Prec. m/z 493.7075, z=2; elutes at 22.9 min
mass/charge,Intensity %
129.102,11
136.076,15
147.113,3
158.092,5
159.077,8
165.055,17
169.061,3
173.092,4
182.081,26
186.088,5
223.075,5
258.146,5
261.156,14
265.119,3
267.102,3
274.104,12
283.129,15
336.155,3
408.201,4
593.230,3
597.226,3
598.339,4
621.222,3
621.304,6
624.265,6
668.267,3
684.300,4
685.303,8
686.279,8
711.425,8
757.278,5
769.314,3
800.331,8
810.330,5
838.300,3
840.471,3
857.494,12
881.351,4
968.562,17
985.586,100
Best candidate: SADAGGSSATY (0.90)
Modifications: none
Mass error: +1.6 ppm
Share of listed intensity explained: 29%
Bond coverage: 4 of 10
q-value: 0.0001
Precursor neutral mass: 985.400 Da
Interpreted peaks: 182.081 = y1 | 283.129 = y2 | 159.077 = b2 | 274.104 = b3 | 265.119 = y2-H2O | 336.155 = y3-H2O | 624.265 = y7-H2O | 810.330 = y9-H2O | 881.351 = y10-H2O | 686.279 = b9-H2O | 186.088 = int. AGG | 136.076 = immonium Y

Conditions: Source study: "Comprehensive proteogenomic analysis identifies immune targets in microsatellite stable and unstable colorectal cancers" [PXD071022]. Taxon: Homo sapiens. The sample: material: primary tumor tissue (sigmoid colon); clinical group: colon adenocarcinoma; extract: HLA class I peptides (W6/32 immunoprecipitation). No protease was used to prepare these peptides. Instrument used: Orbitrap Ascend.